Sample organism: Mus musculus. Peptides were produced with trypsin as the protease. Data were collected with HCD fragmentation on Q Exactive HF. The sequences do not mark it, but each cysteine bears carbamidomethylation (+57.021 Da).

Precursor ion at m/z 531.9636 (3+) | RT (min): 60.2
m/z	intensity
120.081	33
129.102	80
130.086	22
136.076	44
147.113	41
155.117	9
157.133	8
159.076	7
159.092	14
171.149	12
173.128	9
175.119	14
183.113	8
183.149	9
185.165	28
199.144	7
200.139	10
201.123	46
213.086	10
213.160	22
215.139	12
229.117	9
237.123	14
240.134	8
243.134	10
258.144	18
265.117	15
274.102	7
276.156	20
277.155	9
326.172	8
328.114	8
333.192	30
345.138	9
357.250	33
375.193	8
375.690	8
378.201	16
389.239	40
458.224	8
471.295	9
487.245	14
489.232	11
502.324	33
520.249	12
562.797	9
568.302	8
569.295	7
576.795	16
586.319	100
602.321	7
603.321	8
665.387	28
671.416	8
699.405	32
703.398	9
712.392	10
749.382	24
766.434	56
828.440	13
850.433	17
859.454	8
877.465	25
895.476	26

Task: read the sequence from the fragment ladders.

The precursor is at m/z 531.9636, its charge is 3+, and its neutral mass is 1592.869 Da.

y ladder, read from the C-terminal end, beginning with water plus a proton (19.018):
y1 147.113: +128.095 = K
y2 276.156: +129.043 = E
y3 389.239: +113.083 = L/I
y4 502.324: +113.085 = L/I
y5 665.387: +163.063 = Y
y6 766.434: +101.047 = T
y7 895.476: +129.042 = E
Subtracting the last y ion from MH+: 698.40 = an open gap

Start at 1.007 (a proton) and follow the b series from the N-terminus:
b 471.295: +470.288 = an open gap
b 586.319: +115.024 = D
b 699.405: +113.086 = L/I
b 828.440: +129.035 = E

Putting the steps together: {470.288}DLETYLLEK. This is not a full sequence. L = Leu or Ile.

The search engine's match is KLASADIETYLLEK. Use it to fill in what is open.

Gap 470.288 -> KLASA (470.285)
Calculated mass 1592.866 Da; observed 1592.869 Da.

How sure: 99%
Peak assignments:
y1-H2O: 129.102
y1-NH3: 130.086
immonium Y: 136.076
y1: 147.113
int AS: 159.076
int DI-CO: 201.123
int IE-CO: 215.139
int DI: 229.117
int TY-CO: 237.123
int IE: 243.134
y2-H2O: 258.144
int TY: 265.117
int SAD: 274.102
y2: 276.156
int YL: 277.155
int ASAD: 345.138
int TYL: 378.201
y3: 389.239
b5: 471.295
y4: 502.324
b6-H2O: 568.302
b6-NH3: 569.295
b6: 586.319
b11++: 603.321
y5: 665.387
b7: 699.405
y6: 766.434
b8: 828.440
y7-H2O: 877.465
y7: 895.476